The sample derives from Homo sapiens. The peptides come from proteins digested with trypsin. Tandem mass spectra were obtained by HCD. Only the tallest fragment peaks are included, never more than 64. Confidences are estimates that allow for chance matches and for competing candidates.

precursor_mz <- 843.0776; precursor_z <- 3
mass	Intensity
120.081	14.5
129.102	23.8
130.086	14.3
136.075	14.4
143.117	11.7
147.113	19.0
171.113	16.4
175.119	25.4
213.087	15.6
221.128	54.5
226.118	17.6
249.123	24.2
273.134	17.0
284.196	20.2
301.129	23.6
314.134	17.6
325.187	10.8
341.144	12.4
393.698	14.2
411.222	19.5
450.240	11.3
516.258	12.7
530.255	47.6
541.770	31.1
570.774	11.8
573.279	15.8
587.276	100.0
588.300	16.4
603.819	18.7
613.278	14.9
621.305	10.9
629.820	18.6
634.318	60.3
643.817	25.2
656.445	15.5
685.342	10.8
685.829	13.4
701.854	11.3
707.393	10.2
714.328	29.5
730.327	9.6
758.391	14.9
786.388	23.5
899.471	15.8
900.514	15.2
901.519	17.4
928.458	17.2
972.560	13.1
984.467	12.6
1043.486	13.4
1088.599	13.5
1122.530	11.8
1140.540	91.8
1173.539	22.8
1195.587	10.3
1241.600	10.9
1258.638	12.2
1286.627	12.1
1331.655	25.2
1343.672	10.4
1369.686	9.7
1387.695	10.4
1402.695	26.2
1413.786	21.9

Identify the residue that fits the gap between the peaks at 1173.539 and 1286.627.
Subtraction gives 113.088, which matches the residue mass of leucine or isoleucine (L/I) (113.084).

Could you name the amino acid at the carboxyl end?
Lysine, written K.

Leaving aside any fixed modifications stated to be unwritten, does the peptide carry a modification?
Yes; carbamidomethylation on C8.

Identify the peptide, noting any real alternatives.
HYSRLEIC[Carbamidomethyl]NLTPDTLTSDTYK
Reliability: 99%

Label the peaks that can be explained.
147.113 (y1), 411.222 (y3), 613.278 (y5), 714.328 (y6), 928.458 (y8), 1043.486 (y9), 1140.540 (y10), 570.774 (y10²⁺), 1195.587 (y20²⁺), 301.129 (b2), 786.388 (b6), 393.698 (b6²⁺), 899.471 (b7), 450.240 (b7²⁺), 530.255 (b8²⁺), 1173.539 (b9), 587.276 (b9²⁺), 1286.627 (b10), 643.817 (b10²⁺), 129.102 (y1-H2O), 130.086 (y1-NH3), 1122.530 (y10-H2O), 685.342 (b11-H2O²⁺), 685.829 (b11-NH3²⁺), 273.134 (a2), 758.391 (a6), 1258.638 (a10), 213.087 (internal PD), 314.134 (internal TPD), 136.075 (imm Y)